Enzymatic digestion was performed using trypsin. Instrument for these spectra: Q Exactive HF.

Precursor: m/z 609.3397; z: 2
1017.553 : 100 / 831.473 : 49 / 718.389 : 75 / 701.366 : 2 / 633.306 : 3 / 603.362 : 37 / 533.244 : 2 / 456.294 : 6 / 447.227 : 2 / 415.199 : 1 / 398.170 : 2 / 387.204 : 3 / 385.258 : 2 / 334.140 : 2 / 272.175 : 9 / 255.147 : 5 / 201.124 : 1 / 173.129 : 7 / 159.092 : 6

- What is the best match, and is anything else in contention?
  TVWIDFALPR (0.99)

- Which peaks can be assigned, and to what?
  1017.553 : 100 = y8 / 831.473 : 49 = y7 / 718.389 : 75 = y6 / 701.366 : 2 = y6-NH3 / 633.306 : 3 = unknown / 603.362 : 37 = y5 / 533.244 : 2 = unknown / 456.294 : 6 = y4 / 447.227 : 2 = int. IDFA / 415.199 : 1 = int. WID / 398.170 : 2 = unknown / 387.204 : 3 = b3 / 385.258 : 2 = y3 / 334.140 : 2 = int. DFA / 272.175 : 9 = y2 / 255.147 : 5 = y2-NH3 / 201.124 : 1 = b2 / 173.129 : 7 = a2 / 159.092 : 6 = imm(W)

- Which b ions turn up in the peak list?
  b2 and b3.